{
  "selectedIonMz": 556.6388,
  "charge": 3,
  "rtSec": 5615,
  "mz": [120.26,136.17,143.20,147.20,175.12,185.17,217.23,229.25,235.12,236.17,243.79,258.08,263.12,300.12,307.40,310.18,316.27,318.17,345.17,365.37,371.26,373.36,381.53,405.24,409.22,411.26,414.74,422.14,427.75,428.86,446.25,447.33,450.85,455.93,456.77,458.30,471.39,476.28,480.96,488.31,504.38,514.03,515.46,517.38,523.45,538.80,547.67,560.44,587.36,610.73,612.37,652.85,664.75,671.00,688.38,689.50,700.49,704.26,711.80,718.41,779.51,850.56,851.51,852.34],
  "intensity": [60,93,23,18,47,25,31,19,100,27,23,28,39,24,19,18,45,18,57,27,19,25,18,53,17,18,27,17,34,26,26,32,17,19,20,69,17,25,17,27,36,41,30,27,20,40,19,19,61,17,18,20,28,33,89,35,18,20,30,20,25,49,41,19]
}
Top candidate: FSVLIDAAYTELAVR (prob. 0.99)
Formula: C77H122N18O23; Monoisotopic mass: 1666.8930 Da; Precursor mass error: +0.9 ppm; Bond coverage: 9 of 14; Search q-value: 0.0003; Measured neutral mass: 1666.895 Da
Explained peaks:
- 175.12: y1
- 345.17: y3
- 458.30: y4
- 587.36: y5
- 688.38: y6
- 235.12: b2
- 447.33: b4
- 560.44: b5
- 409.22: b8 2+
- 136.17: imm(Y)
- 689.50: y6 isotope

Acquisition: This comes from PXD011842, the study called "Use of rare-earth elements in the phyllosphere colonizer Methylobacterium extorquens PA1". The analysed material came from Methylorubrum extorquens PA1. Conditions of this sample: strain: PA1; material: bacterial cells. Digestion of the proteins employed trypsin. Acquisition: HCD on Orbitrap Fusion. Expect fragment mass errors of up to 0.5 m/z.